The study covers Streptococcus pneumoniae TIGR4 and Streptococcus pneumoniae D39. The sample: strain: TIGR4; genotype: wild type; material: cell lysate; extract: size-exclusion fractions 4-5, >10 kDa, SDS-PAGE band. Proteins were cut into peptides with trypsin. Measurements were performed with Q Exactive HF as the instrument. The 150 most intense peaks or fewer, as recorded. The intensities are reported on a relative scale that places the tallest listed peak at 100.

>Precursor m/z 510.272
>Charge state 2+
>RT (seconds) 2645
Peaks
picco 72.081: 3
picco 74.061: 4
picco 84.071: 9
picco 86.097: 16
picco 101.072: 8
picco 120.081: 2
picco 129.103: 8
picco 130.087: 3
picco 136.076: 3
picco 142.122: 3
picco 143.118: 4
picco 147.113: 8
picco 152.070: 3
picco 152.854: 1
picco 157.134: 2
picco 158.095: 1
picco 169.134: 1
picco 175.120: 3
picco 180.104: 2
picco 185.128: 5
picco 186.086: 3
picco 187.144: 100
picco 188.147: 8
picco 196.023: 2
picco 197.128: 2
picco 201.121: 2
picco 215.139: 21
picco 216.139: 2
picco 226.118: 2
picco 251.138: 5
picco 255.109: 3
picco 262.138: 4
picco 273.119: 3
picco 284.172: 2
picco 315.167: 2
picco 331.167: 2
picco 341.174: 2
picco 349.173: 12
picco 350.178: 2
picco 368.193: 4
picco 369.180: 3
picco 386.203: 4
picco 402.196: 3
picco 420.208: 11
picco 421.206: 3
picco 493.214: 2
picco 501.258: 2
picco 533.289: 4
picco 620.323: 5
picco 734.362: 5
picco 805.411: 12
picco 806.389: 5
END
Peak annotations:
- 147.113: y1 +K
- 262.138: y2 +D
- 349.173: y3 +S
- 420.208: y4 +A
- 533.289: y5 +L
- 620.323: y6 +S
- 734.362: y7 +N
- 805.411: y8 +A
- 215.139: b2 +TL
- 129.103: y1-H2O
- 130.087: y1-NH3
- 331.167: y3-H2O
- 402.196: y4-H2O
- 197.128: b2-H2O
- 74.061: a1
- 187.144: a2
- 501.258: p-H2O 2+
- 157.134: internal LA-CO
- 185.128: internal LA
- 186.086: internal AN
- 255.109: internal ANS-H2O
- 273.119: internal ANS
- 315.167: internal NSL
- 386.203: internal LANS
- 86.097: immonium L/I
- 188.147: a2 isotope
- 350.178: y3 isotope
Best match: TLANSLASDK, almost certain
Mods: none; Monoisotopic mass: 1018.5295 Da; Backbone bonds with an ion: 8 of 9; Taxon: Streptococcus pneumoniae; Measured neutral mass: 1018.529 Da; Order not fixed by the main ion series: T1-L2